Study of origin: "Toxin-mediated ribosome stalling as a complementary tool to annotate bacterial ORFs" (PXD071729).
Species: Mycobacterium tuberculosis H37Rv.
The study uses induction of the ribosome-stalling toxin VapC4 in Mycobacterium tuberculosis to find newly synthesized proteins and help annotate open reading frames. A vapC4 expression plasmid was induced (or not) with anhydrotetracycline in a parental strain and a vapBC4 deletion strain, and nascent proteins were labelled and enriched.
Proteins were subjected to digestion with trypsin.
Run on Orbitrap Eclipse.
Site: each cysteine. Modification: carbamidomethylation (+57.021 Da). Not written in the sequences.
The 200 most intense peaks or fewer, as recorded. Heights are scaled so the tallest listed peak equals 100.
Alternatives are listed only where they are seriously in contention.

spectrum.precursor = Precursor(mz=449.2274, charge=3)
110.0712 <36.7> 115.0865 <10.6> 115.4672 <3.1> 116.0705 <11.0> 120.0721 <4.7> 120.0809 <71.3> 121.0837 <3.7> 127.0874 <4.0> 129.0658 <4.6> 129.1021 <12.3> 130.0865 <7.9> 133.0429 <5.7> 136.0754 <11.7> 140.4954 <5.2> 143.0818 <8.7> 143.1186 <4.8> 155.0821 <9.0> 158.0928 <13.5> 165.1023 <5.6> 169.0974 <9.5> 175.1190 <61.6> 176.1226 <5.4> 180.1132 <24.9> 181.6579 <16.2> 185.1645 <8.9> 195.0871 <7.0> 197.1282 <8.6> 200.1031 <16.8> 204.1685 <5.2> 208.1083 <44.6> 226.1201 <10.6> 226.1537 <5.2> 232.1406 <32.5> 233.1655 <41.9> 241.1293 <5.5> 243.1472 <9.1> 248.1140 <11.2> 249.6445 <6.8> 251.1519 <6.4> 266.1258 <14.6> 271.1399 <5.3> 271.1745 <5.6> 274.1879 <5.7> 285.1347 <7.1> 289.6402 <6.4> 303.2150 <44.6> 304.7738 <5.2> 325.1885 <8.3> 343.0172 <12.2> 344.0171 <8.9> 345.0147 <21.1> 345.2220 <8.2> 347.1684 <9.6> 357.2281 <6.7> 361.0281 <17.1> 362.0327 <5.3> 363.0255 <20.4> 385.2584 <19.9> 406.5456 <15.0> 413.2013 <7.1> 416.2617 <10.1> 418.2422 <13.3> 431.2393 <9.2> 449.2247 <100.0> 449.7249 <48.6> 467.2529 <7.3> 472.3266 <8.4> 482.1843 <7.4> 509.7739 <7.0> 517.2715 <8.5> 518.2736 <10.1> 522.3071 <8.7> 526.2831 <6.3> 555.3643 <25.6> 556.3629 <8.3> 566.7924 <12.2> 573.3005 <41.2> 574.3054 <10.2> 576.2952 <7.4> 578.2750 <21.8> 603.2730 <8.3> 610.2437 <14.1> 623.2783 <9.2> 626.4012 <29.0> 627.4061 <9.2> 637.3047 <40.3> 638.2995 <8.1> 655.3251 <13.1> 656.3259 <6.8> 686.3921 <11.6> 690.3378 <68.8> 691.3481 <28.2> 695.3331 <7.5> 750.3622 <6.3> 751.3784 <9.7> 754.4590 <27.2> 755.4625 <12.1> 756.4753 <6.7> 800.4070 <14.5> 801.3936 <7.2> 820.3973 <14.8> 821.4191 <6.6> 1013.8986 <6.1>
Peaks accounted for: 175.1190: y1 | 303.2150: y2 | 418.2422: y3 | 578.2750: y4 | 289.6402: y4++ | 820.3973: y6 | 467.2529: y7++ | 406.5456: y9+++ | 129.0658: b2 | 266.1258: b3 | 413.2013: b4 | 526.2831: b5 | 655.3251: b6 | 158.0928: y1-NH3 | 248.1140: b3-H2O | 637.3047: b6-H2O | 110.0712: Imm-H | 120.0809: Imm-F | 133.0429: Imm-C(cam) | 121.0837: Imm-F isotope | 176.1226: y1 isotope | 656.3259: b6 isotope
Sequences that fit:
* GAHFIELCDKR 99%
Molecular formula: C58H92N18O17S
Precursor mass error: -0.4 ppm
Backbone bonds with an ion: 9 of 10
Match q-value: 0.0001
Protein's organism: Mycobacterium tuberculosis
Stretches of unproven order: G1-A2
Further peaks fit a co-eluting peptide: AAGAAGIPIR, 2+, precursor 448.77. Ions: 143.0818: b2 | 200.1031: b3 | 271.1399: b4 | 385.2584: y3 | 555.3643: y5 | 626.4012: y6 | 754.4590: y8